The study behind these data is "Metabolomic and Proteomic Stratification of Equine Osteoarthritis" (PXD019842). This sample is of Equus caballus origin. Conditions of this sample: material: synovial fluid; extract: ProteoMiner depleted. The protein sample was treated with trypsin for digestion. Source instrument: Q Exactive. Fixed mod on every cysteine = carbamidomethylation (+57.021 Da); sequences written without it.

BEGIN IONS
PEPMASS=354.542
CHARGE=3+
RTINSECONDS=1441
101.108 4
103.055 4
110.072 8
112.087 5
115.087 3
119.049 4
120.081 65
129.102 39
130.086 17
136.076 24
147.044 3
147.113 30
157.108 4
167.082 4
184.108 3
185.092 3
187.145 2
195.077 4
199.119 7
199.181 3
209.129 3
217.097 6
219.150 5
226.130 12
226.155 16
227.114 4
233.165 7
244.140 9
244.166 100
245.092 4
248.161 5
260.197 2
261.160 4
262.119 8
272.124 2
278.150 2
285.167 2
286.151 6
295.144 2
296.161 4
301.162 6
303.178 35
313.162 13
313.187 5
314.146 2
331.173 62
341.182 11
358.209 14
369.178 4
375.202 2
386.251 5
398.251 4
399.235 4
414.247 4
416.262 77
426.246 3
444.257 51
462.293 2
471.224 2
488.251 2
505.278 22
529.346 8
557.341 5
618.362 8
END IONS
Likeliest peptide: RSSLLFNPK
Estimated probability: 0.99
Mods: none; Formula: C48H80N14O13; Calculated monoisotopic mass: 1060.6029 Da; Share of listed intensity explained: 80%; Cleavages seen: 7 of 8; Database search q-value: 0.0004; Protein: Clusterin (CLU, Q29482); Protein positions: 214-222; Residues whose order the peaks leave open: R1-S2
Peak labels:
m/z 101.11: imm K
m/z 112.09: imm R-NH3
m/z 120.08: imm F
m/z 129.10: y1-H2O
m/z 130.09: y1-NH3
m/z 147.11: y1
m/z 226.13: b2-H2O
m/z 226.16: y2-H2O
m/z 227.11: b2-NH3
m/z 233.17: int. LF-CO
m/z 244.14: b2
m/z 244.17: y2
m/z 261.16: int. LF
m/z 262.12: int. FN
m/z 303.18: a3
m/z 313.16: b3-H2O
m/z 314.15: b3-NH3
m/z 331.17: b3
m/z 341.18: y3-NH3
m/z 358.21: y3
m/z 375.20: int. LFN
m/z 416.26: a4
m/z 426.25: b4-H2O
m/z 444.26: b4
m/z 488.25: y4-NH3
m/z 505.28: y4
m/z 529.35: a5
m/z 557.34: b5
m/z 618.36: y5